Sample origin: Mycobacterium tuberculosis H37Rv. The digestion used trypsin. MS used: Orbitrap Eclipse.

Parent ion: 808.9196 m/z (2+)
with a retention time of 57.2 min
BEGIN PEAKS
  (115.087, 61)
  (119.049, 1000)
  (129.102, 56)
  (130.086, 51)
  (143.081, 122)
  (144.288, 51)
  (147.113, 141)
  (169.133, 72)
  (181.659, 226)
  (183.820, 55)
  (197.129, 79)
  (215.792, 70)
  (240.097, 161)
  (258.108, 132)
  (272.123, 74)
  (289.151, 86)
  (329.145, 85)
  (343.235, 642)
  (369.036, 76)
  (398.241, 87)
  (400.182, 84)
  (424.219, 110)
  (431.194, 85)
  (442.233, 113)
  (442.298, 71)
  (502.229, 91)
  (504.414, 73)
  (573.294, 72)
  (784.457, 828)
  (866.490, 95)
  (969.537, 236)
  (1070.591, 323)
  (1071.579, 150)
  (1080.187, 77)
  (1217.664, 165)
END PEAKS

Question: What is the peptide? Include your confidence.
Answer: AAEQFTGQPGSTVPVK (prob. 99%)

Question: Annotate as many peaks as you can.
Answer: 115.09 [a2], 129.10 [y1-18], 130.09 [y1-17], 143.08 [b2], 147.11 [y1], 169.13 [VP-28 internal], 197.13 [VP internal], 240.10 [EQ-18 internal], 258.11 [EQ internal], 272.12 [b3], 329.15 [AEQ internal], 343.24 [y3], 400.18 [b4], 442.23 [PGSTV internal], 442.30 [y4], 784.46 [y8], 969.54 [y10], 1070.59 [y11], 1217.66 [y12]

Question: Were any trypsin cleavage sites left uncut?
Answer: Zero missed sites.

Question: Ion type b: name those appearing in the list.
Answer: b2, b3 and b4.

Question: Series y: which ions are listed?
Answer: y1, y3, y4, y8, y10, y11 and y12.

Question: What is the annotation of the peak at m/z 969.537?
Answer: m/z 969.537 is y10: the last 10 residues (GQPGSTVPVK), charge 1+.